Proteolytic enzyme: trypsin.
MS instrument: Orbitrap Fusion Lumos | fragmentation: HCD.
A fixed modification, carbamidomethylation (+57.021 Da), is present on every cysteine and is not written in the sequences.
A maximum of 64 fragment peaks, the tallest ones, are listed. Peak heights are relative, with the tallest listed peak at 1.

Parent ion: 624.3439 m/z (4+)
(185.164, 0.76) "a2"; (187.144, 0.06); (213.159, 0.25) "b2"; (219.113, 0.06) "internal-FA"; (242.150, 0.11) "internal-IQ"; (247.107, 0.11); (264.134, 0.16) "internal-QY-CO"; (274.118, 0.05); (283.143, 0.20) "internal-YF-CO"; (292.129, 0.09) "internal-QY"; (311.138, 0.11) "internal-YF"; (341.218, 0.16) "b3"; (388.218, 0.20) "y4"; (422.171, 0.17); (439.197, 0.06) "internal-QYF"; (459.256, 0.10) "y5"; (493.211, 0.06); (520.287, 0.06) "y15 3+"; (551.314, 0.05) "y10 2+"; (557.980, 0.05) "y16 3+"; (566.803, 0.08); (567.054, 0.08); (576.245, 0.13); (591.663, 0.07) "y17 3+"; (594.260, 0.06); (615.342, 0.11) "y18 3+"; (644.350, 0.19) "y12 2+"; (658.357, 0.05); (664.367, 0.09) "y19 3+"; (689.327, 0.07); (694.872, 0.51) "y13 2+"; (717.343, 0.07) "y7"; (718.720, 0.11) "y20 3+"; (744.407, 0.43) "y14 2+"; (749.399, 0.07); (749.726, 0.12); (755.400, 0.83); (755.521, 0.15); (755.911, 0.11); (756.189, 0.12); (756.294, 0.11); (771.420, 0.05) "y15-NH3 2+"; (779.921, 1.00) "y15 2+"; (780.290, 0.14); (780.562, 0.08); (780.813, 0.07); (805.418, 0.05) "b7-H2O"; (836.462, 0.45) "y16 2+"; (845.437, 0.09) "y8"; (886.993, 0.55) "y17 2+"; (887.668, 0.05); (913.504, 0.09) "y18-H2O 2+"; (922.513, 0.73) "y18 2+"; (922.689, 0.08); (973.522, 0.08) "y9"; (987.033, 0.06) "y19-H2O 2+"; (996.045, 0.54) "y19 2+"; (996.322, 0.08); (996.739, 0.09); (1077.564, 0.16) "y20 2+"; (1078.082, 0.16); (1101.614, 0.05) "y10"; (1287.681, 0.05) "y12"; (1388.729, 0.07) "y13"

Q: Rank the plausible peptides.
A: VIQYFATIAVTGEKKKEEAPSGK
Conf.: 0.99

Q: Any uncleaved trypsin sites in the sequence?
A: 3, located after K14, K15 and K16.

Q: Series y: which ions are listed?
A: y4, y5, y7, y8, y9, y10, y12, y13, y14, y15, y16, y17, y18, y19 and y20.

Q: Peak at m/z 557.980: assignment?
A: mz=557.980; ion=y16 3+; description=the last 16 residues (IAVTGEKKKEEAPSGK), charge 3+